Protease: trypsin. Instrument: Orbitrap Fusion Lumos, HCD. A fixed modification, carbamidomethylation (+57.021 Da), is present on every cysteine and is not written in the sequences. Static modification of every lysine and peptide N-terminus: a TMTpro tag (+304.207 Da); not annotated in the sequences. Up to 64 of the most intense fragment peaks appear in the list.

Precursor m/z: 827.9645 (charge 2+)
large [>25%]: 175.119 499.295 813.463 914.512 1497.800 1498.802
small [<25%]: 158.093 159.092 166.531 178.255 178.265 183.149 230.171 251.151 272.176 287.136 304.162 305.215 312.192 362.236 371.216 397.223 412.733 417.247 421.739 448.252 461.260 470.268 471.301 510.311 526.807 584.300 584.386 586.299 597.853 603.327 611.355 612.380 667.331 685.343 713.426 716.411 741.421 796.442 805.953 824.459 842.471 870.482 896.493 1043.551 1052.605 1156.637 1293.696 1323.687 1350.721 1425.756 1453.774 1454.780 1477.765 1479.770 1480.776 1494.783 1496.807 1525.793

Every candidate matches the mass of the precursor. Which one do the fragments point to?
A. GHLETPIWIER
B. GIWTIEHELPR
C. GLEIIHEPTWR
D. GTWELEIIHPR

The answer is A.

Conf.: 0.99
Identified fragments: y1 = 175.119, y2 = 304.162, y3 = 417.247, y4 = 603.327, y5 = 716.411, y6 = 813.463, y7 = 914.512, y8 = 1043.551, y9 = 1156.637, y10 = 1293.696, b1 = 362.236, b2 = 499.295, b3 = 612.380, b4 = 741.421, b5 = 842.471, b5++ = 421.739, b6++ = 470.268, b7 = 1052.605, b7++ = 526.807, y1-NH3 = 158.093, y2-NH3 = 287.136, y4-NH3 = 586.299, y6-NH3 = 796.442, y7-H2O = 896.493, b5-H2O = 824.459, b5-H2O++ = 412.733, b6-H2O++ = 461.260, a2 = 471.301, a3 = 584.386, a4 = 713.426, internal-HL = 251.151, internal-TPI = 312.192, internal-PIW = 397.223, internal-PIWI = 510.311, W immonium = 159.092, whole tag = 305.215